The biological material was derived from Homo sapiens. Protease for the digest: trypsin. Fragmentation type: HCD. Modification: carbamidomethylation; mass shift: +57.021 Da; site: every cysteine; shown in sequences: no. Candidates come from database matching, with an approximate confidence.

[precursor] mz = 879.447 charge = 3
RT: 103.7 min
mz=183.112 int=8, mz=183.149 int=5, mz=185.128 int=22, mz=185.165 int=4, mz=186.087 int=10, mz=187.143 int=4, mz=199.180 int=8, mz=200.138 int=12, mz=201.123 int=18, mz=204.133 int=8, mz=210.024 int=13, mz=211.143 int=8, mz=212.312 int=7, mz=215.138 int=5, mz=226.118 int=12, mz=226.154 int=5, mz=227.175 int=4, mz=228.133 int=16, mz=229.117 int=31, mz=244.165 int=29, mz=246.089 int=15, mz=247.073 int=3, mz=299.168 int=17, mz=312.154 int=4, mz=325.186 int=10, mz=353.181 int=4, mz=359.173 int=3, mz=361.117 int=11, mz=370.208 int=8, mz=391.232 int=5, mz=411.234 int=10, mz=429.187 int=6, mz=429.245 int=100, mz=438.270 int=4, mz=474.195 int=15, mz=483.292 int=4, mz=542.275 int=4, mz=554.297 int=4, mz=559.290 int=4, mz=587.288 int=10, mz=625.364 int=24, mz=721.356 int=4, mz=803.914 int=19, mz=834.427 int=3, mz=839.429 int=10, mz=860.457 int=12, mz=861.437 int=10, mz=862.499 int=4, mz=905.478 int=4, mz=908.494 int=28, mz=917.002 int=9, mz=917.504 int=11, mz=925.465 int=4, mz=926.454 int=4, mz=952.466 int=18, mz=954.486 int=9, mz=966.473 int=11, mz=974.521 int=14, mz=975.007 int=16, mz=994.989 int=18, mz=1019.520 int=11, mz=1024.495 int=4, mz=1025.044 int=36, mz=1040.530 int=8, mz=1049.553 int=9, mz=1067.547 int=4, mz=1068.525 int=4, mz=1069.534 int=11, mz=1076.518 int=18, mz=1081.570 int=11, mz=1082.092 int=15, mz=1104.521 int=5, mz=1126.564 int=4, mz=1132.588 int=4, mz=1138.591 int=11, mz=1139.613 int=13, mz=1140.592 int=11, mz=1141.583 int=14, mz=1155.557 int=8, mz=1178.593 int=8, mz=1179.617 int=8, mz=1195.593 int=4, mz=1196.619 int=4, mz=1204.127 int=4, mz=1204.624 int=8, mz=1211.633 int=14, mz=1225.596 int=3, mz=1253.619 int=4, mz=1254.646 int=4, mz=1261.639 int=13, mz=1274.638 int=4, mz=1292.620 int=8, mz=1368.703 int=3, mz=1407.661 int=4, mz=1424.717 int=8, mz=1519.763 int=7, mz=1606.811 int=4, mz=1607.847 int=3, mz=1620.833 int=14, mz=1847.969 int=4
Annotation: 204.133 -> y2 +GK, 429.245 -> y4 +PQ, 625.364 -> y6 +PV, 908.494 -> y8 +PW, 1179.617 -> y10 +RD, 1606.811 -> y14, 803.914 -> y14(2+), 860.457 -> y15(2+) +L, 917.002 -> y16(2+) +L, 974.521 -> y17(2+) +D, 1025.044 -> y18(2+) +T, 1081.570 -> y19(2+) +L, 1138.591 -> y20(2+) +N, 1204.127 -> y21(2+) +M, 1261.639 -> y22(2+) +D, 229.117 -> b2 +ID, 474.195 -> b4 +MN, 587.288 -> b5 +L, 411.234 -> y4-H2O, 1195.593 -> y21-NH3(2+), 1068.525 -> b10-H2O, 1069.534 -> b10-NH3, 201.123 -> a2, 559.290 -> a5, 325.186 -> VPQ internal, 359.173 -> MNL internal, 361.117 -> DMN internal, 917.504 -> y16(2+) M+1, 1204.624 -> y21(2+) M+1
Proposed peptide: IDMNLTDLLGELQRDPWPVPQGK as its M+1 isotope, 0.90
Modifications: none; Elemental formula: C117H187N31O36S; Calculated mass: 2634.3476 Da; Protein's organism: Homo sapiens; Order taken from the database: G10-Q13, R14-D15, P16-W17, P18-V19, P20-Q21, G22-K23